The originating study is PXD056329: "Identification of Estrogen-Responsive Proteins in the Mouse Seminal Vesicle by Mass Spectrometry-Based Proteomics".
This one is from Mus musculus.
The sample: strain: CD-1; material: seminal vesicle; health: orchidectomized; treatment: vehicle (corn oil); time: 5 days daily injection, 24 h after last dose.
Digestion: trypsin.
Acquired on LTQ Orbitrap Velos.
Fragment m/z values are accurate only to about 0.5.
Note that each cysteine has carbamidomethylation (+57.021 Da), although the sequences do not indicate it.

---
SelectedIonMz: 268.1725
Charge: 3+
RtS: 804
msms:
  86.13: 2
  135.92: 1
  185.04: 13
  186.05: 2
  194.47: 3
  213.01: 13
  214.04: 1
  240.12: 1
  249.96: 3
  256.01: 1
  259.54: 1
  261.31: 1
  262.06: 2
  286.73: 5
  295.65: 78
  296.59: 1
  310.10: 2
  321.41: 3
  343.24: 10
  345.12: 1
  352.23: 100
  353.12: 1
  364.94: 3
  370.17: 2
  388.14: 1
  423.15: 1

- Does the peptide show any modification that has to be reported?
  No modification to report.

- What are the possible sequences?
  VLSDKLK
Probability: 0.90
Runners-up: n/a

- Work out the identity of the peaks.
  y5²⁺ at 295.65 | y6²⁺ at 352.23 | b2 at 213.01 | y3-H2O at 370.17 | y5-H2O²⁺ at 286.73 | y6-H2O²⁺ at 343.24 | a2 at 185.04

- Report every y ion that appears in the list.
  y5 and y6.

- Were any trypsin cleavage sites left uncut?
  The chain stayed uncut after K5, which makes 1.

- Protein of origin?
  Tropomyosin alpha-1 chain (Tpm1, P58771), residues 227 to 233.

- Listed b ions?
  b2.